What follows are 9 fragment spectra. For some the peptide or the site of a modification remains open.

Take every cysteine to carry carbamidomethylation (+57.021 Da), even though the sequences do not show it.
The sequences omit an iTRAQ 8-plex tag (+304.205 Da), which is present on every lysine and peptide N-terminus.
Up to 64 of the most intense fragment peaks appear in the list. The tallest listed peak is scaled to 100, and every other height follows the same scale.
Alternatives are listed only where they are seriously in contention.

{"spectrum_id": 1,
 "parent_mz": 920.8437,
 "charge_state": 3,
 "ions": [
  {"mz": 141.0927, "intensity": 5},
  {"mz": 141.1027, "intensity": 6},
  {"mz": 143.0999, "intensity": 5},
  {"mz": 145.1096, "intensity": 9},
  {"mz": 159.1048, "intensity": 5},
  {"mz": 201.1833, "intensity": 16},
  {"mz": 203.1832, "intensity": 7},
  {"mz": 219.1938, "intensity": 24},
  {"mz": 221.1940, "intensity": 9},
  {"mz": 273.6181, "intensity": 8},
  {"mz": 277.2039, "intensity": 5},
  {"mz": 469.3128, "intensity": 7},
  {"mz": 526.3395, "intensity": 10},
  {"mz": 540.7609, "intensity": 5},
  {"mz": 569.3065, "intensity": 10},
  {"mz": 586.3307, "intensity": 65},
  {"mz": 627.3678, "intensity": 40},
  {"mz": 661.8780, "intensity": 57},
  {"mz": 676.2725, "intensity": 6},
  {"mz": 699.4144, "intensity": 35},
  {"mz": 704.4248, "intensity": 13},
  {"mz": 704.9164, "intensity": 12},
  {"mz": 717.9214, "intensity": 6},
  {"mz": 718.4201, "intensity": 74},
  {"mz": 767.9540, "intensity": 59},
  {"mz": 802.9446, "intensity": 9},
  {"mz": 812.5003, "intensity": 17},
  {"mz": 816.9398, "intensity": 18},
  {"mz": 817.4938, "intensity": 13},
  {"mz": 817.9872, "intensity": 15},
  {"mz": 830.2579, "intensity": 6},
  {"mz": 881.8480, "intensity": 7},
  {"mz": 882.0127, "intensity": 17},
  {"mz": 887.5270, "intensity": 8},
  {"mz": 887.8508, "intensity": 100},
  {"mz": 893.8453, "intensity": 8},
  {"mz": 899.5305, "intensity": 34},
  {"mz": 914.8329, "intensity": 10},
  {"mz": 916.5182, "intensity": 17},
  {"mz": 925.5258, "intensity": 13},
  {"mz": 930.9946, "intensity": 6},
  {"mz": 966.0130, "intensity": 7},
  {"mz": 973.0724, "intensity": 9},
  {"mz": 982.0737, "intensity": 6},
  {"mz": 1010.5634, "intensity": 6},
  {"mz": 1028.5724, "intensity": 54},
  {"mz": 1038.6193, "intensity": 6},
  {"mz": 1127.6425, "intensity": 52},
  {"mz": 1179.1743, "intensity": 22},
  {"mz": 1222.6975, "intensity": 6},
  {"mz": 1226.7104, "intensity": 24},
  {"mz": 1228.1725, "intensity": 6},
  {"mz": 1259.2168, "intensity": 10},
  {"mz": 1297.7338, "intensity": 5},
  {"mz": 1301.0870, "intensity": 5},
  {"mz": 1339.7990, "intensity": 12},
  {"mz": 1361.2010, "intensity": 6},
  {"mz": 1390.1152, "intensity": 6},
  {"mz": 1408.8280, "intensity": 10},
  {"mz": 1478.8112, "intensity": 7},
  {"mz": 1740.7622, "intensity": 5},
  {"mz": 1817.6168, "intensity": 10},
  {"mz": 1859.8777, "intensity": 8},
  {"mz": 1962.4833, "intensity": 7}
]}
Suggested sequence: SKINSDS(+79.97)IVVESILPVNTR as its M+1 isotope
Confidence: 0.98
Chemical formula: C103[13C]14H204N31[15N]2O40P
Bonds covered: 11 of 18
Measured neutral mass: 2759.509 Da (M+1 peak)
Matched peaks: 586.3307 y5, 699.4144 y6, 812.5003 y7, 899.5305 y8, 1028.5724 y9, 1127.6425 y10, 1226.7104 y11, 1339.7990 y12, 469.3128 b3(2+), 526.3395 b4(2+), 627.3678 b6(2+), 816.9398 b9(2+), 930.9946 b11(2+), 569.3065 y5-NH3, 1010.5634 y9-H2O, 704.9164 y13-H3PO4(2+), 661.8780 b7-H3PO4(2+), 718.4201 b8-H3PO4(2+), 767.9540 b9-H3PO4(2+), 817.4938 b10-H3PO4(2+), 882.0127 b11-H3PO4(2+), 925.5258 b12-H3PO4(2+), 982.0737 b13-H3PO4(2+), 1038.6193 b14-H3PO4(2+), 887.8508 parent-H3PO4(3+), 914.8329 parent-NH3(3+), 817.9872 b10-H3PO4(2+) isotope

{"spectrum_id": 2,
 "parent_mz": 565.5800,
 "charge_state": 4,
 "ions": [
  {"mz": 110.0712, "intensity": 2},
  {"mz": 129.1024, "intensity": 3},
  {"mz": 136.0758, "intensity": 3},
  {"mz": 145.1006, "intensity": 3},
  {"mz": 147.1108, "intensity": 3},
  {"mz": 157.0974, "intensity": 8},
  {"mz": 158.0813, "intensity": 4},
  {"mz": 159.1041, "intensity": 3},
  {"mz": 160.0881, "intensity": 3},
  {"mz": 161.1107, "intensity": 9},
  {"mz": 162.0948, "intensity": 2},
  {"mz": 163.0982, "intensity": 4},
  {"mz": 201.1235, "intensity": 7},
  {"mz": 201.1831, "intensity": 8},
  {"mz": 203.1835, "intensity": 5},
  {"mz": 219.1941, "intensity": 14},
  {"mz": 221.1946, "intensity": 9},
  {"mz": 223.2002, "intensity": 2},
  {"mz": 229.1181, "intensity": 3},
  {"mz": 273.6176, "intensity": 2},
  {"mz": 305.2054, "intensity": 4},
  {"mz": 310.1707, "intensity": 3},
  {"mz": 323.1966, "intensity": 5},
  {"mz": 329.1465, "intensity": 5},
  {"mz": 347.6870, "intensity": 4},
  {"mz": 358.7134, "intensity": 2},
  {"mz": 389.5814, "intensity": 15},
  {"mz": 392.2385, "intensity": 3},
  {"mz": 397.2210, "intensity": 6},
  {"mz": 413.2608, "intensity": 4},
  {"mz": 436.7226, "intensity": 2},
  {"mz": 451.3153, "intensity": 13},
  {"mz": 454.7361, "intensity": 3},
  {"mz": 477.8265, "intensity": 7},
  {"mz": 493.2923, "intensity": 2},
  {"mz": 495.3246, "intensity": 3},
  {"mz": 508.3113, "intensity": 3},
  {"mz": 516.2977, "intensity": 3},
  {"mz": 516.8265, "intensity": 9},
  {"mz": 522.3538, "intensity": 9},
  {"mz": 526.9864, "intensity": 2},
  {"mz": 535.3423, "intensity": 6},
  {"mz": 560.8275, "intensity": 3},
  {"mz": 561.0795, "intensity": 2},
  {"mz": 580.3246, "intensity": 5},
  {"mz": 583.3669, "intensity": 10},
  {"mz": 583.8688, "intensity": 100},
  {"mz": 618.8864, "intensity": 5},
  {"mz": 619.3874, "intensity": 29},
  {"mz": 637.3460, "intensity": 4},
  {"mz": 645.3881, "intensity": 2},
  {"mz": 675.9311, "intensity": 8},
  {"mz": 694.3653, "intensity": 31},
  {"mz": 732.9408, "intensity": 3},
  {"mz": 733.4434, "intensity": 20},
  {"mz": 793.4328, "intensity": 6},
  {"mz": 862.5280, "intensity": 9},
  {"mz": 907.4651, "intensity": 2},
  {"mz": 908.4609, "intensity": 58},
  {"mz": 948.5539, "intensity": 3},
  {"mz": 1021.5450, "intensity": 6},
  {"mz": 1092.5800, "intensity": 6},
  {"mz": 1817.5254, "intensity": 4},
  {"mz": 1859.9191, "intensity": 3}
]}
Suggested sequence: STSGGVDIAPDKAK as its M+1 isotope
Confidence: 0.99
Chemical formula: C77[13C]21H168N25[15N]3O31
Bonds covered: 12 of 13
Measured neutral mass: 2258.291 Da (M+1 peak)
Matched peaks: 451.3153 y1, 522.3538 y2, 477.8265 y3(2+), 535.3423 y4(2+), 583.8688 y5(2+), 389.5814 y5(3+), 619.3874 y6(2+), 413.2608 y6(3+), 675.9311 y7(2+), 733.4434 y8(2+), 493.2923 b2, 580.3246 b3, 637.3460 b4, 694.3653 b5, 793.4328 b6, 908.4609 b7, 1021.5450 b8, 1092.5800 b9, 560.8275 parent-H2O(4+), 561.0795 parent-NH3(4+), 129.1024 int GV-CO, 157.0974 int GV, 201.1235 int DI-CO, 229.1181 int DI, 329.1465 int GGVD, 645.3881 int PDK

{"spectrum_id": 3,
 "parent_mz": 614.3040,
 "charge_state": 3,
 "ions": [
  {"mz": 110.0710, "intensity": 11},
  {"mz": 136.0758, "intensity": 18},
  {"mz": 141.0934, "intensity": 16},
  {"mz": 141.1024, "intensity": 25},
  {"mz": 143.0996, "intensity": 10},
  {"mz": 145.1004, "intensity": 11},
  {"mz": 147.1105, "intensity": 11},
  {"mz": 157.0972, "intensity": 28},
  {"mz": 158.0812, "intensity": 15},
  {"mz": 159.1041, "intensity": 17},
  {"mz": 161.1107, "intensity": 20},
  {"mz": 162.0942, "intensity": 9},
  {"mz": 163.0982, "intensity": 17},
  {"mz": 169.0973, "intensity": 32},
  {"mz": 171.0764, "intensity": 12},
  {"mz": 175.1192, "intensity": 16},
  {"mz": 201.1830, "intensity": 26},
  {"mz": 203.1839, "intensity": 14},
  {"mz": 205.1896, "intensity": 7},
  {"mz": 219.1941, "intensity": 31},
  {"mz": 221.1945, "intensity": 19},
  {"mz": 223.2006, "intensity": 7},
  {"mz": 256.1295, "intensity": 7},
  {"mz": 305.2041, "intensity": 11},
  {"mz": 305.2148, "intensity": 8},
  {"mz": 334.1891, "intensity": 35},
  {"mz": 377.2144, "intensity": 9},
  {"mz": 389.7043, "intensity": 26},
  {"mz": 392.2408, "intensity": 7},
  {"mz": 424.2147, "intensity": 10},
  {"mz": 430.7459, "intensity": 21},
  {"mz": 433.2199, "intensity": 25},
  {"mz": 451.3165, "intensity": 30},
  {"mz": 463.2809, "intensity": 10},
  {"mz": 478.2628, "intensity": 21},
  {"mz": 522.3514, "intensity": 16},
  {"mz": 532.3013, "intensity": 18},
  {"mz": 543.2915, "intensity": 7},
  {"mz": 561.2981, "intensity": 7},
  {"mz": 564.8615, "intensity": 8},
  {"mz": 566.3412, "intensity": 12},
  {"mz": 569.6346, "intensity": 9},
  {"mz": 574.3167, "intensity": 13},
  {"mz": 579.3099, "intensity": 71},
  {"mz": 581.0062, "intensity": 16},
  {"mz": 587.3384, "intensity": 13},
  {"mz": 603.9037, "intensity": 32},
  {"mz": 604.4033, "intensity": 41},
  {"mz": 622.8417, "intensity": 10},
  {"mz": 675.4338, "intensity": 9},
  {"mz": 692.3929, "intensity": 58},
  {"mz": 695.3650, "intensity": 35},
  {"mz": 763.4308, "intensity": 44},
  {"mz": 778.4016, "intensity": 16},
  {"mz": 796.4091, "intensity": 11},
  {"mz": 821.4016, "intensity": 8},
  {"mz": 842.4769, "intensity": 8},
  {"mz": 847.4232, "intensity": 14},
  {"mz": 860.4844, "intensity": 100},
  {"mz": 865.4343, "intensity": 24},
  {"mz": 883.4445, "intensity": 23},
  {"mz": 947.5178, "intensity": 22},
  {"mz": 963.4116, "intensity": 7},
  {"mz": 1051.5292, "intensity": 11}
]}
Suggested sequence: SAS(+79.97)YTSPAITTTTR
Confidence: 0.95
Chemical formula: C68[13C]7H126N20[15N]O30P
Bonds covered: 10 of 13
Measured neutral mass: 1839.890 Da
Matched peaks: 175.1192 y1, 377.2144 y3, 478.2628 y4, 579.3099 y5, 692.3929 y6, 763.4308 y7, 860.4844 y8, 430.7459 y8(2+), 947.5178 y9, 392.2408 b1, 463.2809 b2, 561.2981 y5-H2O, 842.4769 y8-H2O, 532.3013 b3-H3PO4, 695.3650 b4-H3PO4, 796.4091 b5-H3PO4, 883.4445 b6-H3PO4, 963.4116 b6-H2O, 1051.5292 b8-H3PO4, 141.1024 int PA-CO, 169.0973 int PA, 256.1295 int SPA, 136.0758 imm. Y, 305.2148 tag ion

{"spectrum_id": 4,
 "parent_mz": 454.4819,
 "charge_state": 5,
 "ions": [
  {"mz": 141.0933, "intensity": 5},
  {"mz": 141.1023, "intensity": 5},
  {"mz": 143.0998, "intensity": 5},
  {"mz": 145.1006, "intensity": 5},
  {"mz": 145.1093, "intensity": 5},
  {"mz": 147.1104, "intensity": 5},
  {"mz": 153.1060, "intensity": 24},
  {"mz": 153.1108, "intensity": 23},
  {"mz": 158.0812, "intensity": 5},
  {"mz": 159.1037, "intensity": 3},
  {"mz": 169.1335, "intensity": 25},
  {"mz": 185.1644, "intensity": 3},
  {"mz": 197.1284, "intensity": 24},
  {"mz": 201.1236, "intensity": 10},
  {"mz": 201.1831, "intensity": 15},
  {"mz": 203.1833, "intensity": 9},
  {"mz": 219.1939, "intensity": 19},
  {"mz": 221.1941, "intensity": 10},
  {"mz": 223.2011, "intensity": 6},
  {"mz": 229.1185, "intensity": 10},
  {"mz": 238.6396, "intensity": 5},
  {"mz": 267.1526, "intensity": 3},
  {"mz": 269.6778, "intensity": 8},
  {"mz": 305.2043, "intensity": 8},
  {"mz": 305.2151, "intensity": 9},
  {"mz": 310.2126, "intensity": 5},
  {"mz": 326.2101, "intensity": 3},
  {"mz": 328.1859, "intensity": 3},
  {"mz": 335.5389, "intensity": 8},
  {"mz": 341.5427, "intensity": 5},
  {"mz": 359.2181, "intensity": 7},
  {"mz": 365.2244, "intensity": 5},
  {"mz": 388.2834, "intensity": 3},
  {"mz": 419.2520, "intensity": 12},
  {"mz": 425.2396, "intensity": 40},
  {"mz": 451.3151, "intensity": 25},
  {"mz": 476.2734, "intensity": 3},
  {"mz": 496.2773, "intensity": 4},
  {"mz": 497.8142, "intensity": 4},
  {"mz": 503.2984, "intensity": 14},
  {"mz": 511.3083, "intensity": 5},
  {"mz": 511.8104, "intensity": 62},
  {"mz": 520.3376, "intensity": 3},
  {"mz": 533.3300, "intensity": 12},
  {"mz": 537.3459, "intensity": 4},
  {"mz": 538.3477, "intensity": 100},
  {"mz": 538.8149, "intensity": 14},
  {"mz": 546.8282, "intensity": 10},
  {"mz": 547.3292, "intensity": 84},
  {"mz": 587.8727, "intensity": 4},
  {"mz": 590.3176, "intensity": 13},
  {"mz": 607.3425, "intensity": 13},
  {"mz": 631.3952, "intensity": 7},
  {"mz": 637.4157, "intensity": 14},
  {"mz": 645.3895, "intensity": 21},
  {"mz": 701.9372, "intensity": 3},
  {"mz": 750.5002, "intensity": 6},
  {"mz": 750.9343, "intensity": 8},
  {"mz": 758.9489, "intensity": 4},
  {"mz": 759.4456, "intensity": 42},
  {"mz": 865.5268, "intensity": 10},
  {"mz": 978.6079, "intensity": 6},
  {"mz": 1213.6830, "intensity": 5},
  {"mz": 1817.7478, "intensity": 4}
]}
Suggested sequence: NGGGKAPVIDLVSK as its M+1 isotope
Confidence: 0.99
Chemical formula: C80[13C]21H175N26[15N]3O28
Bonds covered: 11 of 13
Measured neutral mass: 2267.373 Da (M+1 peak)
Matched peaks: 451.3151 y1, 538.3477 y2, 269.6778 y2(2+), 637.4157 y3, 750.5002 y4, 865.5268 y5, 978.6079 y6, 587.8727 y8(2+), 419.2520 b1, 476.2734 b2, 590.3176 b4, 511.8104 b5(2+), 547.3292 b6(2+), 645.3895 b8(2+), 701.9372 b9(2+), 759.4456 b10(2+), 520.3376 y2-H2O, 503.2984 b5-NH3(2+), 538.8149 b6-NH3(2+), 750.9343 b10-NH3(2+), 169.1335 int PV-CO, 197.1284 int PV, 201.1236 int ID-CO, 229.1185 int ID, 310.2126 int PVI, 328.1859 int VID, 425.2396 int PVID, 305.2151 tag ion

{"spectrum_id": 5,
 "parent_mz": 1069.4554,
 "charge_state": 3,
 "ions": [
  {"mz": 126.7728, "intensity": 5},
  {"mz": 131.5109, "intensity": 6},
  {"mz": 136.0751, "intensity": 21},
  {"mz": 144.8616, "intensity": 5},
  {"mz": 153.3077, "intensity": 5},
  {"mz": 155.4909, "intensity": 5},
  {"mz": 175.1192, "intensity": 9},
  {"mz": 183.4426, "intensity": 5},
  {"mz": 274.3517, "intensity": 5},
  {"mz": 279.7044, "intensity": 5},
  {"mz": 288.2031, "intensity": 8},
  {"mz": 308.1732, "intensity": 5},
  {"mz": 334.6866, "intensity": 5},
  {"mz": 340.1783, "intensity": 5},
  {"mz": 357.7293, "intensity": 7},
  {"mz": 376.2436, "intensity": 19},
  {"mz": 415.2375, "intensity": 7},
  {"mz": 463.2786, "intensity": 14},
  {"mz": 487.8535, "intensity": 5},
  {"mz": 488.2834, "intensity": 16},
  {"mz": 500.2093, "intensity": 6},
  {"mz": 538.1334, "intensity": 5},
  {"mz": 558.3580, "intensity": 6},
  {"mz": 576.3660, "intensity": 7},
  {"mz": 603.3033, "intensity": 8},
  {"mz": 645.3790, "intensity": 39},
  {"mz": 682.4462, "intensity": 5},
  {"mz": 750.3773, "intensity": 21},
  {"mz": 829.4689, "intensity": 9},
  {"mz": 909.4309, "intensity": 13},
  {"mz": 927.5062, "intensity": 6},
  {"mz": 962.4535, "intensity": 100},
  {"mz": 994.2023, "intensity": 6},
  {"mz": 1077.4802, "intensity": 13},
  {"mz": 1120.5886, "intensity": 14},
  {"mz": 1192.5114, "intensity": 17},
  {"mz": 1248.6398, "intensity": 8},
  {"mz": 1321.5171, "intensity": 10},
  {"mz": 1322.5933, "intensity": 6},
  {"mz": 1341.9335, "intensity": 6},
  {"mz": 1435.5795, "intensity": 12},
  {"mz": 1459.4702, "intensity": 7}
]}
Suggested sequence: ASLS(+79.97)PSYQQYDM(+15.99)NEDDPDFDEALR
Confidence: 0.98
Chemical formula: C126[13C]7H197N33[15N]O54PS
Bonds covered: 13 of 23
Measured neutral mass: 3205.344 Da
Matched peaks: 175.1192 y1, 288.2031 y2, 488.2834 y4, 603.3033 y5, 750.3773 y6, 962.4535 y8, 1077.4802 y9, 1192.5114 y10, 1321.5171 y11, 1435.5795 y12, 376.2436 b1, 463.2786 b2, 576.3660 b3, 558.3580 b3-H2O, 645.3790 b4-H3PO4, 829.4689 b6-H3PO4, 909.4309 b6-H2O, 1120.5886 b8-H3PO4, 1248.6398 b9-H3PO4, 136.0751 imm. Y

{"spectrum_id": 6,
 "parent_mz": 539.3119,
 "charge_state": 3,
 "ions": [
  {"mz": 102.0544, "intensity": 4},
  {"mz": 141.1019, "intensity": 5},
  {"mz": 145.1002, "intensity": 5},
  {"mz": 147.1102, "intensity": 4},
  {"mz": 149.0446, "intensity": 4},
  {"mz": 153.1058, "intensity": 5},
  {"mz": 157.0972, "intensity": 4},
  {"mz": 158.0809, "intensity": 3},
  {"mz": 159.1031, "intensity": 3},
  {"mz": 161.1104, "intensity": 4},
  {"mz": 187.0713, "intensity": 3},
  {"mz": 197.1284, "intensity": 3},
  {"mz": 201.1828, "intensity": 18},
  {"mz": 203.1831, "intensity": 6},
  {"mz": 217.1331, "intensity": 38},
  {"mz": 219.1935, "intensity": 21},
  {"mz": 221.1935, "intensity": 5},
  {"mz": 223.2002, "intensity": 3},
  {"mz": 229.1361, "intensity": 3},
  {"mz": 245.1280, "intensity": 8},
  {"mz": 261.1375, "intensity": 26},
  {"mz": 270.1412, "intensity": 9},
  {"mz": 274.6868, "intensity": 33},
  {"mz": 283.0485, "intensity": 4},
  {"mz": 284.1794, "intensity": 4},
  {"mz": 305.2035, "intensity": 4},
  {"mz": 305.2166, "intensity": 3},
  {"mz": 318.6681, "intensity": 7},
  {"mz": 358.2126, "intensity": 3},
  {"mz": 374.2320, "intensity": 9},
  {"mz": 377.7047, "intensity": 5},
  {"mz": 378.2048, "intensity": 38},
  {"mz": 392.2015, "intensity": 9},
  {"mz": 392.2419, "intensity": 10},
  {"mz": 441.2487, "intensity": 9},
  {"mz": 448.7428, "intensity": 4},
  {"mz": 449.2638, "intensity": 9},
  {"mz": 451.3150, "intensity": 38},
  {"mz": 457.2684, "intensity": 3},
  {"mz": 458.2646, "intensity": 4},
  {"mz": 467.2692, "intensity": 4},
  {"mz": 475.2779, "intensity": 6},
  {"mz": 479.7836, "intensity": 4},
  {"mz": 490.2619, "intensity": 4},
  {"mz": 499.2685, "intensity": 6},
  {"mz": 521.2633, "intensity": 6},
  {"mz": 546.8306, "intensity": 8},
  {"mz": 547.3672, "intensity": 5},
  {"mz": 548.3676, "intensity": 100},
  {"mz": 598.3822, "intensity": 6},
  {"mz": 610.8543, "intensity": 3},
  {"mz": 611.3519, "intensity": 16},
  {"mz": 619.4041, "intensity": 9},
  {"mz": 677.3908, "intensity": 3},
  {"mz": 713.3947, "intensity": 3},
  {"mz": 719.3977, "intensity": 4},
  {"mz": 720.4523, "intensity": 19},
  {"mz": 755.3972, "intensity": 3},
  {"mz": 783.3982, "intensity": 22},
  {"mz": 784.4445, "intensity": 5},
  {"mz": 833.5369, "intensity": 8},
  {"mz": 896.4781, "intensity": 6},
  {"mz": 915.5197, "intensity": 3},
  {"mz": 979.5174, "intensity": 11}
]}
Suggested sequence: SM(+15.99)PFLTAPK
Confidence: 0.99
Chemical formula: C60[13C]14H122N16[15N]2O19S
Bonds covered: 6 of 8
Measured neutral mass: 1614.914 Da
Matched peaks: 451.3150 y1, 548.3676 y2, 274.6868 y2(2+), 619.4041 y3, 720.4523 y4, 833.5369 y5, 392.2419 b1, 783.3982 b4, 896.4781 b5, 475.2779 b2-CH4SO, 521.2633 b2-H2O, 719.3977 b4-CH4SO, 979.5174 b6-H2O, 755.3972 a4, 217.1331 int PF-CO, 245.1280 int PF, 270.1412 int TAP, 358.2126 int PFL

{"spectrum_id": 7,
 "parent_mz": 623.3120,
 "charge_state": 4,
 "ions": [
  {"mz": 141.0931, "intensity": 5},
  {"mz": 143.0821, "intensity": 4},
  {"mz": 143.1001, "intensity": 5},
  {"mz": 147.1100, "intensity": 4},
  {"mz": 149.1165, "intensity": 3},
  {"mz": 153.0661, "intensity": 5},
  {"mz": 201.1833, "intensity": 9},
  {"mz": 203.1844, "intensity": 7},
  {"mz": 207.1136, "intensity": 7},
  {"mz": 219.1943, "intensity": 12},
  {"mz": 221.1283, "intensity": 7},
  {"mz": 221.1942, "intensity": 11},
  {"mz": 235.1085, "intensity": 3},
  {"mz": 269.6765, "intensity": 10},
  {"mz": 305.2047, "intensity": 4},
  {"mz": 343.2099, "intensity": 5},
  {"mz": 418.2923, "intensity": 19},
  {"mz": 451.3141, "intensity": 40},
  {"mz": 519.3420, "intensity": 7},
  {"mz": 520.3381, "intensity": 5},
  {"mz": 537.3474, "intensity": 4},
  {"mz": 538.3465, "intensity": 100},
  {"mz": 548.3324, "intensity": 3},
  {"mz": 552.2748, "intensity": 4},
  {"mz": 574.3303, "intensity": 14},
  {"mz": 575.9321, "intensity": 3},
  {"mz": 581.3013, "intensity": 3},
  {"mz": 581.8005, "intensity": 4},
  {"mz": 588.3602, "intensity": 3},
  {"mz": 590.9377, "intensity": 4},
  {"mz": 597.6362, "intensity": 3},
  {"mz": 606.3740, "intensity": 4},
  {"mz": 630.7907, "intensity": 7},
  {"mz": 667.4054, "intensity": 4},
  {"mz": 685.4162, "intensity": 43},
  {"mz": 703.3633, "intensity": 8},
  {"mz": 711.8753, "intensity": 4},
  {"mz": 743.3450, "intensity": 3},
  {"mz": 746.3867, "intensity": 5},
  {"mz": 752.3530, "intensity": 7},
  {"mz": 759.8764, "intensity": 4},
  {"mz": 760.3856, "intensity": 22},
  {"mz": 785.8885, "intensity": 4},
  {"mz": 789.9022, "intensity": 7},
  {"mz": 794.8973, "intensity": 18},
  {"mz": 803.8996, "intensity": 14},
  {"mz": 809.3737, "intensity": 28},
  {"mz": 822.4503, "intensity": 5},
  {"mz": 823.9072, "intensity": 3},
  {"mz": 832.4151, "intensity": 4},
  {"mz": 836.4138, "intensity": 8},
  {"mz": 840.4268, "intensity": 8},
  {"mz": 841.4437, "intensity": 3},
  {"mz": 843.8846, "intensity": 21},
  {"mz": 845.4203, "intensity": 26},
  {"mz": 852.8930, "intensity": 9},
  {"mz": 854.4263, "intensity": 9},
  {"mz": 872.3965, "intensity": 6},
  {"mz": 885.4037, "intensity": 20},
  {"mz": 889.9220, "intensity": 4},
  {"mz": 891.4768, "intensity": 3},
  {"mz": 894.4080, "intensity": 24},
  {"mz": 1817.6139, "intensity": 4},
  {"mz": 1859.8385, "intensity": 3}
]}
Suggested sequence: LTSTDS(+79.97)DRVSGNSTFSK
Confidence: 0.90
Chemical formula: C87[13C]14H169N28[15N]2O40P
Bonds covered: 11 of 16
Measured neutral mass: 2489.219 Da
Matched peaks: 451.3141 y1, 538.3465 y2, 269.6765 y2(2+), 685.4162 y3, 343.2099 y3(2+), 418.2923 b1, 519.3420 b2, 606.3740 b3, 822.4503 b5, 630.7907 b8(2+), 752.3530 b11(2+), 809.3737 b12(2+), 852.8930 b13(2+), 520.3381 y2-H2O, 667.4054 y3-H2O, 588.3602 b3-H2O, 891.4768 b6-H3PO4, 581.8005 b8-H3PO4(2+), 703.3633 b11-H3PO4(2+), 743.3450 b11-H2O(2+), 760.3856 b12-H3PO4(2+), 803.8996 b13-H3PO4(2+), 843.8846 b13-H2O(2+), 854.4263 b14-H3PO4(2+), 894.4080 b14-H2O(2+), 207.1136 int FS-CO, 235.1085 int FS

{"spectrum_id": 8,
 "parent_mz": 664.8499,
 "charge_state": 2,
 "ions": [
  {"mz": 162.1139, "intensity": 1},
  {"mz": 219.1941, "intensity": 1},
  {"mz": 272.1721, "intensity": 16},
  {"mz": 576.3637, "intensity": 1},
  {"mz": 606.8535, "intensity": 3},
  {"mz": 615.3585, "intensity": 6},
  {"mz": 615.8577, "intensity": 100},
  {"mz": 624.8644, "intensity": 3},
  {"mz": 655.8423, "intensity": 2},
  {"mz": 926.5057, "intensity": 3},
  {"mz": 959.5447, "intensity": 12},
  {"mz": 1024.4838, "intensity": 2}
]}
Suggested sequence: unidentified
Measured neutral mass: 1327.685 Da

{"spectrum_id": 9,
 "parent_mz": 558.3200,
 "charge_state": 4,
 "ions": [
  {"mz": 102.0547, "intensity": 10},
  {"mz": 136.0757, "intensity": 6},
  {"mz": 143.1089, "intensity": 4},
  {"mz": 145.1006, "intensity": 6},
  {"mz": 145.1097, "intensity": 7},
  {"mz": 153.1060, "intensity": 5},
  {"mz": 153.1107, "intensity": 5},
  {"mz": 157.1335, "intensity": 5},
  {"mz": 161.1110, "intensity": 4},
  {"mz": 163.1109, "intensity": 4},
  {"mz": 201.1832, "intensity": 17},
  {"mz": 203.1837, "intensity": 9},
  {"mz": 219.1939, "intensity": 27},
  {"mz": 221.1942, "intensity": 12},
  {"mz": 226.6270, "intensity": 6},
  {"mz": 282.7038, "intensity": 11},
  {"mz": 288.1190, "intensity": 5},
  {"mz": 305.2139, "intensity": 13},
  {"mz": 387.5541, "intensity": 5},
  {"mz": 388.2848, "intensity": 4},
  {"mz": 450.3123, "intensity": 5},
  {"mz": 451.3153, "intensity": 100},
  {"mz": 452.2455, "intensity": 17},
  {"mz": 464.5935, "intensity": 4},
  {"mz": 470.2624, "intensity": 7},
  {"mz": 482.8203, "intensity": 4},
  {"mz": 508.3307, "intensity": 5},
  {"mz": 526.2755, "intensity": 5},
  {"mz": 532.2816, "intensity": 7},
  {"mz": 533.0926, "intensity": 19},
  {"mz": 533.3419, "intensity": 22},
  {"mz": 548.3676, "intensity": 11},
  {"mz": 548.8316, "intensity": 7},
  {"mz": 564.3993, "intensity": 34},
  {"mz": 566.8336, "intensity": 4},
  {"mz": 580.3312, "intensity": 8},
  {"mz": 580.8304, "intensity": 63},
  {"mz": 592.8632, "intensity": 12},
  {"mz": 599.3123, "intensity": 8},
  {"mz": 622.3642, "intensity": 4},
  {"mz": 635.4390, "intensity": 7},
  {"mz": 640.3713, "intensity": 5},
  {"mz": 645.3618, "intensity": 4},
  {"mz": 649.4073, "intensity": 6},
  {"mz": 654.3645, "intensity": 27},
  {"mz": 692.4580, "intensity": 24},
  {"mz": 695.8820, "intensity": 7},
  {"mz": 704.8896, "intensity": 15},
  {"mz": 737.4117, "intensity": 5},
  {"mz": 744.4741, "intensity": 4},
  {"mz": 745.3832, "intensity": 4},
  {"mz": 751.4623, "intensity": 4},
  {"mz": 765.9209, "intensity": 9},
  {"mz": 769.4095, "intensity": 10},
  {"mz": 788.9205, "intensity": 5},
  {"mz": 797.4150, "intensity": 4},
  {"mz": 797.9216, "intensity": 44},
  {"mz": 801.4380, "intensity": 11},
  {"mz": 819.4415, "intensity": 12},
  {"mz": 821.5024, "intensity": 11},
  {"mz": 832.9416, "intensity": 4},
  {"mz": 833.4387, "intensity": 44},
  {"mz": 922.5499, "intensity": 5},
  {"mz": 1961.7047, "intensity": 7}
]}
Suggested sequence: M(+15.99)FEKFTEGAIK as its M+1 isotope
Confidence: 0.99
Chemical formula: C81[13C]21H165N22[15N]3O27S
Bonds covered: 10 of 10
Measured neutral mass: 2229.251 Da (M+1 peak)
Matched peaks: 451.3153 y1, 564.3993 y2, 282.7038 y2(2+), 635.4390 y3, 692.4580 y4, 821.5024 y5, 922.5499 y6, 751.4623 y8(2+), 452.2455 b1, 599.3123 b2, 580.8304 b4(2+), 654.3645 b5(2+), 704.8896 b6(2+), 769.4095 b7(2+), 797.9216 b8(2+), 833.4387 b9(2+), 645.3618 b5-H2O(2+), 695.8820 b6-H2O(2+), 788.9205 b8-H2O(2+), 288.1190 int TEG, 102.0547 imm. E, 305.2139 tag ion

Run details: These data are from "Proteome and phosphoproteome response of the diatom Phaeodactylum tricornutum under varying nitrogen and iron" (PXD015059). Sample organism: Phaeodactylum tricornutum. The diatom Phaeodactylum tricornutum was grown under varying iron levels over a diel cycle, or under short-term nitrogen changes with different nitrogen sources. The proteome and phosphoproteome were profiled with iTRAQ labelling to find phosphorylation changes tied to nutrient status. The experiment used LTQ Orbitrap Velos as its mass spectrometer.